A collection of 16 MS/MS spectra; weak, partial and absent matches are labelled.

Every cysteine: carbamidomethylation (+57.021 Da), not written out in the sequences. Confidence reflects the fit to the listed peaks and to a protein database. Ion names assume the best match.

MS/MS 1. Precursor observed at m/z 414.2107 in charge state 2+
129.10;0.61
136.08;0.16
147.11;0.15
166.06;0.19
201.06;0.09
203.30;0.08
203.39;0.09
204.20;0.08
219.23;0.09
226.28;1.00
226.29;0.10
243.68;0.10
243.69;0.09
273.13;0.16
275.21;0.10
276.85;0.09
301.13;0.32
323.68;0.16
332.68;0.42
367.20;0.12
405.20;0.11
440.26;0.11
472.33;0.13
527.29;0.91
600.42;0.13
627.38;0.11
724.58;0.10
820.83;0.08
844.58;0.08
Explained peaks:
immonium Y	136.08
a2	273.13
b2	301.13
y6-H2O++	323.68
y6++	332.68
parent-H2O++	405.20
y4	440.26
y5	527.29
Best match: YHSAPPR
Probability: 90%
Mods: none
Molecular formula: C37H54N12O10
Precursor mass error: -2.1 ppm
Bond coverage: 3 of 6

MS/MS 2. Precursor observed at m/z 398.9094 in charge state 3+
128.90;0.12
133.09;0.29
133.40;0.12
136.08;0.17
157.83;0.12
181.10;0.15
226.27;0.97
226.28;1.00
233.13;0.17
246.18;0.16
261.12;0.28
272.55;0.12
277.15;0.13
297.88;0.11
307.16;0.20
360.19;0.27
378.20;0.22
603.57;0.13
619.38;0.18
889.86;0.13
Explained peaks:
immonium Y	136.08
y2	246.18
b2	277.15
b3-H2O	360.19
b3	378.20
y5	619.38
Best match: LYTVVPYLVK
Probability: 90%
Mods: none
Molecular formula: C60H95N11O14
Precursor mass error: +0.3 ppm
Bond coverage: 4 of 9
Protein match: isoleucine--tRNA ligase (CHLRE_16g651750v5, A8J9F3)
Taxon: Chlamydomonas reinhardtii

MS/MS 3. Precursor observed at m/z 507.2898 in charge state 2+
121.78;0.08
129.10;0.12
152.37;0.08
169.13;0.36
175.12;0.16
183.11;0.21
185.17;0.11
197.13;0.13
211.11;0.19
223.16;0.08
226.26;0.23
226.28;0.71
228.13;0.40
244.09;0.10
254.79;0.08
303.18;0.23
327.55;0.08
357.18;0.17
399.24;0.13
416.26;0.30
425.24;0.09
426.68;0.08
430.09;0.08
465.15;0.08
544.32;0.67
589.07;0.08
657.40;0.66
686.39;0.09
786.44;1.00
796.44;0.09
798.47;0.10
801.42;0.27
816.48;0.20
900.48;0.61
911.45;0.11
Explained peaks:
y1	175.12
b2-NH3	211.11
b2	228.13
internal NE	244.09
y3	303.18
b3	357.18
y4-NH3	399.24
y4	416.26
y5	544.32
y6	657.40
y7	786.44
y8	900.48
Best match: LNELQLGAR
Probability: 99%
Mods: none
Molecular formula: C43H76N14O14
Precursor mass error: -1.5 ppm
Bond coverage: 7 of 8
Protein match: RRM domain-containing protein (CHLRE_10g439700v5, A8IIL8)
Taxon: Chlamydomonas reinhardtii

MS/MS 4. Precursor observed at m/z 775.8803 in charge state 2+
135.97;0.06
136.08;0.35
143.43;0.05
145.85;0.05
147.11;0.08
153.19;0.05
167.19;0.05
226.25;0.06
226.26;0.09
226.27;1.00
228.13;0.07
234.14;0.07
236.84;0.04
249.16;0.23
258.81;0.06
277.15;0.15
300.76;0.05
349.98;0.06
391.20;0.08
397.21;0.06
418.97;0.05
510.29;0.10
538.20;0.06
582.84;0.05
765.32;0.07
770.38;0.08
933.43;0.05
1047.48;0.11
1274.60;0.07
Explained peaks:
immonium Y	136.08
y1	147.11
internal LN	228.13
y2	234.14
a2	249.16
b2	277.15
b3	391.20
y3	397.21
y4	510.29
y6	770.38
y7	933.43
y8	1047.48
y10	1274.60
Best match: YLNLNYMEIYSK
Probability: 99%
Mods: none
Molecular formula: C72H107N15O21S
Precursor mass error: -1.7 ppm
Bond coverage: 9 of 11

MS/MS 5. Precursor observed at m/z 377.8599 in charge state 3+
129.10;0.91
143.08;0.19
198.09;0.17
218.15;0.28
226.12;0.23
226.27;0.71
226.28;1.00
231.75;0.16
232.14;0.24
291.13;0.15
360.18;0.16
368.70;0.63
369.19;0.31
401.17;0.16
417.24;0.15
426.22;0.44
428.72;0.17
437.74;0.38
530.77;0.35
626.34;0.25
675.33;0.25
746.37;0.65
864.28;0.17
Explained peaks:
y1-H2O	129.10
b2	143.08
y2	218.15
internal AEEA	401.17
y4	417.24
y8++	437.74
y10++	530.77
y6	675.33
y7	746.37
Best match: AADKAEEAQAK
Probability: 99%
Mods: none
Molecular formula: C46H78N14O19
Precursor mass error: +1.0 ppm
Bond coverage: 7 of 10
Protein match: Eukaryotic translation initiation factor 3 subunit A (CHLRE_13g564250v5, A0A2K3CZ51)
Taxon: Chlamydomonas reinhardtii

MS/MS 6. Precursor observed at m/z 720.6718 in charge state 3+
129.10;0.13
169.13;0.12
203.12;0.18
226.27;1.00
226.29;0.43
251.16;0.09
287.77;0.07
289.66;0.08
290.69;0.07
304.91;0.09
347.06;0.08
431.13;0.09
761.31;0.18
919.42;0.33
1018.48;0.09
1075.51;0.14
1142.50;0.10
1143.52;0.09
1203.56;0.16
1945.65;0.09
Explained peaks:
y1-H2O	129.10
a2	203.12
b7	761.31
y10	919.42
y11	1018.48
y12	1075.51
b12	1142.50
y14	1203.56
Best match: MVGESQEPVGAGVGGSQQGGSNK
Probability: 60%

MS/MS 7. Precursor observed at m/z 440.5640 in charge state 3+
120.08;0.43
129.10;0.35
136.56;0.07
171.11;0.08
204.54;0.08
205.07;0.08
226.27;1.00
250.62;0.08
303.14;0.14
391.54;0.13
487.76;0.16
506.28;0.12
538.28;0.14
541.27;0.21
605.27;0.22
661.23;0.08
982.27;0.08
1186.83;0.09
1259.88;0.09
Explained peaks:
immonium F	120.08
y5++	303.14
y11+++	391.54
y9++	487.76
y10-CH4SO++	506.28
y10++	538.28
y5-CH4SO	541.27
y5	605.27
Best match: FPTAGLKPEGM[+15.9949]R
Probability: 90%
Mods: oxidation on M11
Molecular formula: C58H94N16O17S
Precursor mass error: -0.1 ppm
Bond coverage: 4 of 11
Protein match: ABC transporter domain-containing protein (CHLRE_01g034950v5, A0A2K3E754)
Taxon: Chlamydomonas reinhardtii

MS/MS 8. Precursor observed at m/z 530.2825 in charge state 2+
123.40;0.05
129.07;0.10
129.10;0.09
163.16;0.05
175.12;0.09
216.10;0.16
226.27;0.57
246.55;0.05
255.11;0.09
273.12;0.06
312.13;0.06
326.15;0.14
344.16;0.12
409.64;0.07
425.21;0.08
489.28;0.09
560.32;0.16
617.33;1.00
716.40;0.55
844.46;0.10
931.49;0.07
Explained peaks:
b2	129.07
y1	175.12
b3	216.10
b4-H2O	255.11
b4	273.12
b5-H2O	326.15
b5	344.16
b6-H2O	425.21
y5	489.28
y6	560.32
y7	617.33
y8	716.40
y10	844.46
y11	931.49
Best match: GASGAVGAAATAR
Probability: 99%
Mods: none
Molecular formula: C42H74N16O16
Precursor mass error: +3.4 ppm
Bond coverage: 8 of 12
Protein match: Uncharacterized protein (CHLRE_02g088050v5, A0A2K3E136)
Taxon: Chlamydomonas reinhardtii

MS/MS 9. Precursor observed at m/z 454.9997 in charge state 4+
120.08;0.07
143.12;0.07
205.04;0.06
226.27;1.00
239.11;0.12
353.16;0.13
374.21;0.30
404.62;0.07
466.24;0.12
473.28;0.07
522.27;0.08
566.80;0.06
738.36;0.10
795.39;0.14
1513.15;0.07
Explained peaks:
b2	239.11
b3	353.16
y3	374.21
b4	466.24
y4	473.28
b9++	522.27
Best match: THNLLNVNHSTLVAQR
Probability: 90%
Mods: none
Molecular formula: C77H129N27O24
Precursor mass error: -0.4 ppm
Bond coverage: 6 of 15

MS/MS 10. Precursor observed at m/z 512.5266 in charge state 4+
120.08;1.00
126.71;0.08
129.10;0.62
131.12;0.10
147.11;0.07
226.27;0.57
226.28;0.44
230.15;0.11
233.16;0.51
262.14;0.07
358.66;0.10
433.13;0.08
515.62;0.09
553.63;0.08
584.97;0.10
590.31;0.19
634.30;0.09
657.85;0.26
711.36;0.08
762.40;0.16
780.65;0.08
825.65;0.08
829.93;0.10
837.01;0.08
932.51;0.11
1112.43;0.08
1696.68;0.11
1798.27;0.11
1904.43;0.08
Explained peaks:
immonium F	120.08
y1-H2O	129.10
y1	147.11
internal TK	230.15
a2	233.16
y2	262.14
y14+++	553.63
y5	634.30
y11++	657.85
y6	762.40
y14++	829.93
y8	932.51
Best match: FLQDTKPWVAVKEDKDK
Probability: 90%
Mods: none
Molecular formula: C94H147N23O28
Precursor mass error: -0.6 ppm
Bond coverage: 7 of 16
Protein match: methionine--tRNA ligase (CHLRE_02g087950v5, A0A2K3E124)
Taxon: Chlamydomonas reinhardtii

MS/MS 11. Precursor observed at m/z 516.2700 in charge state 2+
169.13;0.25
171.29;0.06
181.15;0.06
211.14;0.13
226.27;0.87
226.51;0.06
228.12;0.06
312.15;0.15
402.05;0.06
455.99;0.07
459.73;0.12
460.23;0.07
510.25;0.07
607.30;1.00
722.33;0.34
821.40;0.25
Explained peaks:
b2	211.14
internal PVD	312.15
y8++	459.73
y4	510.25
y5	607.30
y6	722.33
y7	821.40
Best match: LPVDPMFGR
Probability: 99%
Mods: none
Molecular formula: C47H74N12O12S
Precursor mass error: -1.5 ppm
Bond coverage: 5 of 8
Protein match: RNA helicase (CHLRE_07g329150v5, A0A2K3DJQ8)
Taxon: Chlamydomonas reinhardtii

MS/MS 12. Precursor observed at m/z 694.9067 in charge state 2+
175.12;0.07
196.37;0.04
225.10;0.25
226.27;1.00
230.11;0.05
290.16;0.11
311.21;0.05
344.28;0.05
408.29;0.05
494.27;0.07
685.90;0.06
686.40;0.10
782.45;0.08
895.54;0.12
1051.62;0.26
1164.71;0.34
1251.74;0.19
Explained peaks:
y1	175.12
b2	225.10
b5	494.27
parent-H2O++	685.90
y6	782.45
y7	895.54
y9	1051.62
y10	1164.71
y11	1251.74
Best match: HSIGVLYFLLAR
Probability: 99%
Mods: none
Molecular formula: C67H105N17O15
Precursor mass error: +0.9 ppm
Bond coverage: 6 of 11
Protein match: Small ribosomal subunit protein uS2 (CHLREDRAFT_126059, A8IB25)
Taxon: Chlamydomonas reinhardtii

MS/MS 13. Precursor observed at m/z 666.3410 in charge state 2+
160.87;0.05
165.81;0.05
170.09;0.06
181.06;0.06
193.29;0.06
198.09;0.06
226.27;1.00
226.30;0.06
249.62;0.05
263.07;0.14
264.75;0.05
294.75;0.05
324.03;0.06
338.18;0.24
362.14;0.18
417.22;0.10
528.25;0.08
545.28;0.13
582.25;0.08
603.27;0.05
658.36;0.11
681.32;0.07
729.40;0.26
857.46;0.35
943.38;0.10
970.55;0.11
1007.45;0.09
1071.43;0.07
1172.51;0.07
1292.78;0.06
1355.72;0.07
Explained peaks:
b3	362.14
y3	417.22
y4-NH3	528.25
y4	545.28
b5	603.27
y5	658.36
y6	729.40
y7	857.46
Best match: VDM[+15.9949]IQAIQQNR
Probability: 99%
Mods: oxidation on M3
Molecular formula: C54H94N18O19S
Precursor mass error: +0.8 ppm
Bond coverage: 6 of 10
Protein match: RRM domain-containing protein (CHLRE_14g628100v5, A0A2K3CYH8)
Taxon: Chlamydomonas reinhardtii

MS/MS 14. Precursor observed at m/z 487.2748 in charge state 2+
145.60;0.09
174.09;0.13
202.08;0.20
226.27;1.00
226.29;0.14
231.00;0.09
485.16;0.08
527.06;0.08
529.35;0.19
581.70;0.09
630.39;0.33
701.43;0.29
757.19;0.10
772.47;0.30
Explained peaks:
a2	174.09
b2	202.08
y5	529.35
y6	630.39
y7	701.43
y8	772.47
Best match: NSAATGIAIR
Probability: 90%
Mods: none
Molecular formula: C40H72N14O14
Precursor mass error: -0.2 ppm
Bond coverage: 4 of 9
Protein match: Enoyl reductase (ER) domain-containing protein (CHLRE_16g677950v5, A0A2K3CV96)
Taxon: Chlamydomonas reinhardtii

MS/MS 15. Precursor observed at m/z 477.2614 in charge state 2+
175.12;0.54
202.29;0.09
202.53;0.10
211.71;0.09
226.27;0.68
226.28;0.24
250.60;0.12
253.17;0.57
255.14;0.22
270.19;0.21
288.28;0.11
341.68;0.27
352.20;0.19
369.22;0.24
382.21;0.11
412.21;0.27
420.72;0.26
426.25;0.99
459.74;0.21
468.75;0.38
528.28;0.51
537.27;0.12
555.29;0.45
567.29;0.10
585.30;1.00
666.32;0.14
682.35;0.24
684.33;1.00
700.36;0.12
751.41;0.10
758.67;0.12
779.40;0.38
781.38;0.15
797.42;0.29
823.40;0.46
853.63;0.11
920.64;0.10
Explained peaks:
y1	175.12
b2-NH3	253.17
y2-NH3	255.14
b2	270.19
b6++	341.68
y3-NH3	352.20
y3	369.22
b3-NH3	382.21
y7-NH3++	412.21
y7++	420.72
y4	426.25
parent-NH3++	468.75
b4	528.28
y5-H2O	537.27
y5	555.29
b5-H2O	567.29
b5	585.30
y6-H2O	666.32
b6	682.35
y6	684.33
a7	751.41
b7	779.40
y7-NH3	823.40
Best match: LREEGPPR
Probability: 99%
Mods: none
Molecular formula: C40H68N14O13
Precursor mass error: -0.8 ppm
Bond coverage: 7 of 7
Protein match: UDP-3-O-acyl-N-acetylglucosamine deacetylase (CHLRE_16g653350v5, A0A2K3CSZ9)
Taxon: Chlamydomonas reinhardtii

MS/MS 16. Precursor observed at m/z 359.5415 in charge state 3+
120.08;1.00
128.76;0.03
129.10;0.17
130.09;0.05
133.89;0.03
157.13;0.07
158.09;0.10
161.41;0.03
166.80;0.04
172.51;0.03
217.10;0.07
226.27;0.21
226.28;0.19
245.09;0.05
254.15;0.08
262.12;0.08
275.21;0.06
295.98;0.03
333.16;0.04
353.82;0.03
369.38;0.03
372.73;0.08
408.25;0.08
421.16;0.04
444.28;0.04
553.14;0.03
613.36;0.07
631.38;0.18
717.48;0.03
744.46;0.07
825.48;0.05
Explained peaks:
immonium F	120.08
y1-H2O	129.10
y1-NH3	130.09
b2-NH3	245.09
b2	262.12
y2	275.21
b3	333.16
y6++	372.73
y7++	408.25
y5-H2O	613.36
y5	631.38
y6	744.46
Best match: FNALEQVKK
Probability: 99%
Mods: none
Molecular formula: C49H81N13O14
Precursor mass error: +0.1 ppm
Bond coverage: 4 of 8
Protein match: Cytochrome b559 subunit alpha (psbE, P48268)
Taxon: Chlamydomonas reinhardtii

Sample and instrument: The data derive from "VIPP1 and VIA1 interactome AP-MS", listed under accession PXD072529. The study's record names Synechocystis sp. PCC 6803 and Chlamydomonas reinhardtii. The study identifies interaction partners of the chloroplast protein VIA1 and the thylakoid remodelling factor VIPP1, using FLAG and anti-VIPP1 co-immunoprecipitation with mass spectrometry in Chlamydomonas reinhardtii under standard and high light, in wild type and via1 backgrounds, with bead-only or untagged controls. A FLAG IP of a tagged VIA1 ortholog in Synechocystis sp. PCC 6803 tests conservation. The sample: extract: co-immunoprecipitation eluate, in-gel trypsin digest. Proteolytic enzyme: trypsin. Fragmentation method: HCD.